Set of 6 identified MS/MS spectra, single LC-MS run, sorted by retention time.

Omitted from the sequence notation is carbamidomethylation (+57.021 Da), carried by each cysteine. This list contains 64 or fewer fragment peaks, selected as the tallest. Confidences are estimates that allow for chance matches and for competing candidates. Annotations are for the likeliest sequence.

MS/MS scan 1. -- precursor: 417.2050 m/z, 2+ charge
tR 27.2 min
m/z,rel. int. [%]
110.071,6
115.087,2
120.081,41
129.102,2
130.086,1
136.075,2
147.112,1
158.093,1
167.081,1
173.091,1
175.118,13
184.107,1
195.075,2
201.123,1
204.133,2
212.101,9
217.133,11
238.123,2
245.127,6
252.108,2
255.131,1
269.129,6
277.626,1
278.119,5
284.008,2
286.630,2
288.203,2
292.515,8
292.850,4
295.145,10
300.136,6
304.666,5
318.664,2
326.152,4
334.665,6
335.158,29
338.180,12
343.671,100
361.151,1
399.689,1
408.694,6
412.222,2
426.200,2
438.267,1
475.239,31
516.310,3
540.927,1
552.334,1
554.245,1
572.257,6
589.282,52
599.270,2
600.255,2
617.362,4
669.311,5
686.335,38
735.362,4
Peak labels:
110.07	imm(H)
120.08	imm(F)
136.08	imm(Y)
158.09	y(1)-NH3
175.12	y(1)
184.11	internal PN-CO
212.10	internal PN
217.13	a(2)
245.13	b(2)
252.11	internal NH
286.63	y(4)-NH3++
295.15	y(4)++
335.16	y(5)-NH3++
338.18	y(2)
343.67	y(5)++
408.69	prec-NH3++
475.24	y(3)
572.26	y(4)-NH3
589.28	y(4)
669.31	y(5)-NH3
686.34	y(5)
Interpretation: FPNHYR
Estimated confidence: confident, 99%
Share of listed intensity explained: 81%

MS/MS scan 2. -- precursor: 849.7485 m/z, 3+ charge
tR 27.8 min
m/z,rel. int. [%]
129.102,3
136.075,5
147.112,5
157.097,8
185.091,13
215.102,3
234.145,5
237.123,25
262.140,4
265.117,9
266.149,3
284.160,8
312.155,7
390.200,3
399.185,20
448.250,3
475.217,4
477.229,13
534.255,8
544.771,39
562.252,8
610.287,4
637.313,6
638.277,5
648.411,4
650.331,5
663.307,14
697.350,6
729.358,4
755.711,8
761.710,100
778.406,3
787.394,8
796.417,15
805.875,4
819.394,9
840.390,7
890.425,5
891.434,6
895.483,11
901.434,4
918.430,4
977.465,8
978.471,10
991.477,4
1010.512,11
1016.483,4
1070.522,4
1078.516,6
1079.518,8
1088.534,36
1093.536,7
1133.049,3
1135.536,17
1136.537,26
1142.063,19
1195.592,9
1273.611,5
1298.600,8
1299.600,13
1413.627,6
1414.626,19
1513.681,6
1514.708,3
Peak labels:
129.10	y(1)-H2O
136.08	imm(Y)
147.11	y(1)
234.15	y(2)
237.12	a(2)
265.12	b(2)
544.77	y(10)++
637.31	y(12)++
650.33	y(6)
729.36	y(22)+++
761.71	y(23)+++
787.39	y(7)
901.43	y(18)++
991.48	y(9)
1070.52	y(10)-H2O
1088.53	y(10)
1093.54	y(22)++
1133.05	y(23)-H2O++
1142.06	y(23)++
1273.61	y(12)
Interpretation: TYPPSSLGGTVVDGQPGFHSDTLSK
Estimated confidence: probable, 90%
Share of listed intensity explained: 45%

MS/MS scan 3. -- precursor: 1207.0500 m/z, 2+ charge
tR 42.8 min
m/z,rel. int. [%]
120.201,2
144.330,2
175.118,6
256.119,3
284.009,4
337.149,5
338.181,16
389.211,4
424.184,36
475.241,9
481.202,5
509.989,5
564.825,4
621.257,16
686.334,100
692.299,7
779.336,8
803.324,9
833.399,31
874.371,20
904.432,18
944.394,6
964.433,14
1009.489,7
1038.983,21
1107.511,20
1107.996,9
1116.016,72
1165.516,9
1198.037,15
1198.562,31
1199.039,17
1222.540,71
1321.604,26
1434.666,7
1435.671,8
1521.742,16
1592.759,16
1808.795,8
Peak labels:
175.12	y(1)
337.15	b(4)
338.18	y(2)
424.18	internal PGPGD
475.24	y(3)
481.20	internal PGPGDG
686.33	y(5)
803.32	b(10)-H2O
833.40	y(6)
874.37	b(11)-H2O
904.43	y(17)++
964.43	y(7)
1038.98	y(20)++
1107.51	y(22)-NH3++
1116.02	y(22)++
1165.52	y(9)
1198.04	prec-H2O++
1222.54	y(10)
1321.60	y(11)
1521.74	y(13)
1592.76	y(14)
Interpretation: [-17.0265]-QAPGPGDGGTASLVGSNMFPNHYR
Estimated confidence: confident, 99%
Share of listed intensity explained: 78%

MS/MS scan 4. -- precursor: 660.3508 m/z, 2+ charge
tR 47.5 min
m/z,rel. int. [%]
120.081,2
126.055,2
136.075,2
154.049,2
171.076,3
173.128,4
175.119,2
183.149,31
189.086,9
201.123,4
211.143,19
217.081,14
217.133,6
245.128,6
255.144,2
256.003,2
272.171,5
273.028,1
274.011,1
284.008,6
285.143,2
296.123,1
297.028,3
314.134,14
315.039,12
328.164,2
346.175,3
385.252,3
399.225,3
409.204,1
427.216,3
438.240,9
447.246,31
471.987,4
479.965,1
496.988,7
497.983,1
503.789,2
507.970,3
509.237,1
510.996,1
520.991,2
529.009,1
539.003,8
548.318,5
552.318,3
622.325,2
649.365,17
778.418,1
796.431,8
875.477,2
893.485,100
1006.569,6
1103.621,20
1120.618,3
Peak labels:
120.08	imm(F)
136.08	imm(Y)
175.12	y(1)
183.15	internal PL-CO
189.09	a(2)
211.14	internal PL
217.08	b(2)
217.13	internal PF-CO
245.13	internal PF
255.14	y(2)-NH3
272.17	y(2)
296.12	b(3)-H2O
314.13	b(3)
328.16	internal PFT-H2O
346.18	internal PFT
385.25	y(3)
399.23	a(4)
409.20	b(4)-H2O
427.22	b(4)
438.24	y(7)-H2O++
447.25	y(7)++
503.79	y(8)++
509.24	internal PFTY
548.32	y(4)
552.32	y(9)++
622.33	internal PFTYL
649.37	y(5)
778.42	y(6)-H2O
796.43	y(6)
875.48	y(7)-H2O
893.49	y(7)
1006.57	y(8)
1103.62	y(9)
Interpretation: SEPLPFTYLPR
Estimated confidence: confident, 99%
Share of listed intensity explained: 82%

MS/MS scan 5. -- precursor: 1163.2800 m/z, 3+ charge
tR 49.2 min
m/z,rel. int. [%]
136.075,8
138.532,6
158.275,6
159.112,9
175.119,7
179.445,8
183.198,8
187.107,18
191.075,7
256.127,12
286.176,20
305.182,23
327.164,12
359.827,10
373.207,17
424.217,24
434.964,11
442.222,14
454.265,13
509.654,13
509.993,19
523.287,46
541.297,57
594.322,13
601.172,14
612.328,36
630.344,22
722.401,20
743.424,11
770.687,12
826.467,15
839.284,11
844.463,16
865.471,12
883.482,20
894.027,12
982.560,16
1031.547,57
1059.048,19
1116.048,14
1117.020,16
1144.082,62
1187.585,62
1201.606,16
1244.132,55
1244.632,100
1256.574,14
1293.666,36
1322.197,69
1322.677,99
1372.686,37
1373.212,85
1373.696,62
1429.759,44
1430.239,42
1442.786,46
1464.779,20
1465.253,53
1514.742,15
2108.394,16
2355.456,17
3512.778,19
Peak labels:
159.11	a(2)
187.11	b(2)
286.18	b(3)
305.18	y(3)
373.21	b(4)
442.22	b(5)-H2O
541.30	b(6)-H2O
612.33	b(7)-H2O
630.34	b(7)
743.42	b(8)
826.47	b(9)-H2O
844.46	b(9)
883.48	b(10)-H2O
982.56	b(11)-H2O
1031.55	y(10)
1144.08	y(23)++
1187.59	y(24)++
1244.13	y(25)++
1244.63	y(25)++ M+1
1293.67	y(26)++
1322.20	y(27)++
1372.69	y(28)++
1442.79	y(14)
1464.78	y(30)++
Interpretation: SVVSSVALTGVLSGNGGTNVNMPVSKPTSWAAIASK isolated at M+1
Estimated confidence: probable, 90%
Share of listed intensity explained: 50%

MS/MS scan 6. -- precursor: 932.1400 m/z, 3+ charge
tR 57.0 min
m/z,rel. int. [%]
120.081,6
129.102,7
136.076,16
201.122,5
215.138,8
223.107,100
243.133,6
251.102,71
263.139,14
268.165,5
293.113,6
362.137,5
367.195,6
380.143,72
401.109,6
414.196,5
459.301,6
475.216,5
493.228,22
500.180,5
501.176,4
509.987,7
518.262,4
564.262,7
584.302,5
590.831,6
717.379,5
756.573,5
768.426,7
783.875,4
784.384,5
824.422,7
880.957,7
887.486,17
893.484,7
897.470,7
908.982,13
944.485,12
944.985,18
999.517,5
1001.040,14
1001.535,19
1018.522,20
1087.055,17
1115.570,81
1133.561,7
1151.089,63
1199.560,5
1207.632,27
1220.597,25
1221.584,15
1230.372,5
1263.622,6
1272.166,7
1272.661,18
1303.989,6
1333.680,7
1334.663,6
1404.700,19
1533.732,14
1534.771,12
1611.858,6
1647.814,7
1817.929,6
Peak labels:
136.08	imm(Y)
201.12	internal LS
215.14	internal EL-CO
223.11	a(2)
243.13	internal EL
251.10	b(2)
293.11	internal YE
362.14	b(3)-H2O
380.14	b(3)
475.22	b(4)-H2O
493.23	b(4)
564.26	b(5)
824.42	y(15)++
880.96	y(16)++
944.99	y(18)++
1001.54	y(19)++
1221.58	y(11)
1263.62	y(25)-H2O++
1272.66	y(25)++
1334.66	y(12)
1534.77	y(14)
1647.81	y(15)
1817.93	y(17)
Interpretation: SYELAGGDLAGLLEALSDM[+15.9949]GLEEGVRL
Estimated confidence: probable, 90%
Share of listed intensity explained: 47%

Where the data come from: Sample organism: Homo sapiens. MS/MS fragmentation: HCD.